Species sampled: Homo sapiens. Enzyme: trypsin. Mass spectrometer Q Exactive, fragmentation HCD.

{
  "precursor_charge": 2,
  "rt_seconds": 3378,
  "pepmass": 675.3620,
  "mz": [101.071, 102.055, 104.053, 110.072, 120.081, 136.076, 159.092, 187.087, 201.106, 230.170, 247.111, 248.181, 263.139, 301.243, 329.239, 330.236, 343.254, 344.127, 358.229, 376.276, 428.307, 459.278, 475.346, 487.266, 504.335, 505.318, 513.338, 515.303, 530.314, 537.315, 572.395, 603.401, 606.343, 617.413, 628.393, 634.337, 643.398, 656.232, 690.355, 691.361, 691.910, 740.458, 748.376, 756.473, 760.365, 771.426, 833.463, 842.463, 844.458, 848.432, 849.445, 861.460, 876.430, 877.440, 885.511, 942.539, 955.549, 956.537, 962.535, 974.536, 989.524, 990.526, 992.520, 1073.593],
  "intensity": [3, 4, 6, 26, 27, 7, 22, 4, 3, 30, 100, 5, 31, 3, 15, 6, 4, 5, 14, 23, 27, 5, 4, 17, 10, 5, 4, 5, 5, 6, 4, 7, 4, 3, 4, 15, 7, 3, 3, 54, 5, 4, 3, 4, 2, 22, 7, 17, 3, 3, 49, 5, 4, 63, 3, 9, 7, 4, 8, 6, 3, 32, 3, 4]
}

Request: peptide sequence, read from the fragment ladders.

At charge 2+, a precursor m/z of 675.3620 gives a neutral mass of 1348.709 Da.

Reading from the N-terminal end, the b series starts at a proton (1.007):
b1 358.229: +357.222 = Q with the terminal +229.16
b2 487.266: +129.037 = E
b3 634.337: +147.071 = F
b4 691.361: +57.024 = G
b5 877.440: +186.079 = W
b6 990.526: +113.086 = L/I
The whole peptide (MH+ - H2O) lies 341.18 above the last b ion, matching an unresolved gap

That gives [+229.1629]-QEFGWL(341.18 Da); these steps do not settle the rest. Read L as L or I.

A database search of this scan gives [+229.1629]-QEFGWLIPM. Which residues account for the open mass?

Gap 341.18 -> IPM (341.177)
The peptide's calculated mass is 1348.705 Da.

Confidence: 99%
Identified fragments:
101.071: imm. Q
102.055: imm. E
104.053: imm. M
120.081: imm. F
159.092: imm. W
230.170: cleaved tag
247.111: y2+
330.236: a1+
358.229: b1+
459.278: a2+
487.266: b2+
606.343: a3+
634.337: b3+
691.361: b4+
849.445: a5+
877.440: b5+
962.535: a6+
990.526: b6+